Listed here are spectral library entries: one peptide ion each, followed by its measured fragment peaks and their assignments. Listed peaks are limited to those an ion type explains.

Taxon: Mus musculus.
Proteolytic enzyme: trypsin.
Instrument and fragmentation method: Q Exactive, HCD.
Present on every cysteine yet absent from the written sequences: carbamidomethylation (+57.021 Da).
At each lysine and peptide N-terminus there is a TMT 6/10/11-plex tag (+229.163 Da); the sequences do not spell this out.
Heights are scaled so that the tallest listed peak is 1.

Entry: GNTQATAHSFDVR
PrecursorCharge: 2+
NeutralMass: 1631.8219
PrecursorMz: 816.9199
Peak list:
274.187,1.000[y2] 175.119,0.358[y1] 110.071,0.197[imm(H)]
230.170,0.195[whole tag] 873.460,0.176[b7] 1359.655,0.155[b11]
630.338,0.135[b4] 802.422,0.103[b6] 680.325,0.100[b11^2]
458.221,0.089[y8-17^2] 287.191,0.072[b1] 401.234,0.068[b2]
474.286,0.066[a3]
How sure: 99%